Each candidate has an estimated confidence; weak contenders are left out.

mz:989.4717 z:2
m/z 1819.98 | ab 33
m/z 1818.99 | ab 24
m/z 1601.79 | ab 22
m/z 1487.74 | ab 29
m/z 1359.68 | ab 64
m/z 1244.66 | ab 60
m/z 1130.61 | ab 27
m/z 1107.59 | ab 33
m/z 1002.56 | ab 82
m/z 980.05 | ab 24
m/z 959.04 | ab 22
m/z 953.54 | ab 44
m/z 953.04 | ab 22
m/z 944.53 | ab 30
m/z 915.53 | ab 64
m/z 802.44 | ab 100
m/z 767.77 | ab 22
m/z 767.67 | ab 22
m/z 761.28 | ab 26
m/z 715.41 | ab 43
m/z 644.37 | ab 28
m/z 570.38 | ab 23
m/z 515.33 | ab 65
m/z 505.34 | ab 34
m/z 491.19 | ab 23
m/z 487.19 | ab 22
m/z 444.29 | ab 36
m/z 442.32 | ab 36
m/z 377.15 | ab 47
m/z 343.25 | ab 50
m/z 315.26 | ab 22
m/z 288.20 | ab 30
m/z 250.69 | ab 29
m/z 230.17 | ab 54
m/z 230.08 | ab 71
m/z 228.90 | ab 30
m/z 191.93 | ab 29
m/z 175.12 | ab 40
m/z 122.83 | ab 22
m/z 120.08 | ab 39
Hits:
- NDFNQDNQSLSAEAGVLR (0.99)
Molecular formula: C81H128N26O32 | Calculated monoisotopic mass: 1976.9188 Da | Explained intensity: 57% | Bonds covered: 15 of 17 | Order taken from the database: N1-D2, G15-V16
Peaks accounted for: y8+ = 802.44; y10+ = 1002.56; b2+ = 230.08; y5+ = 515.33; y13+ = 1359.68; y9+ = 915.53; y12+ = 1244.66; b3+ = 377.15; y7+ = 715.41; y1+ = 175.12; imm. F = 120.08; y4+ = 444.29; y2+ = 288.20; y14+ = 1487.74; y6+ = 644.37; y11+ = 1130.61; b4+ = 491.19; y15+ = 1601.79

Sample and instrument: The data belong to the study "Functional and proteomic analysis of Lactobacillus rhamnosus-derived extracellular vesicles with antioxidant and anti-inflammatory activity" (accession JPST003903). Source organism: Lacticaseibacillus rhamnosus. The study compares the proteomes of naturally secreted extracellular vesicles (EVs) and artificially generated cell-derived vesicles (CDVs) from a water kefir isolate of Lactobacillus rhamnosus. The vesicle types were also compared in antioxidant and anti-inflammatory cell assays. Six samples were TMT 6-plex labelled and pooled into one LC-MS/MS run. Sample conditions: strain: BS-Pro-8 (KCTC 15876BP); material: bacterial vesicles (extracellular vesicles and cell-derived vesicles, pooled); method: TMT 6-plex, nano-LC C18, Orbitrap Exploris 480; tmt channels: extracellular vesicles and cell-derived vesicles. Protease: trypsin. Acquired with HCD fragmentation.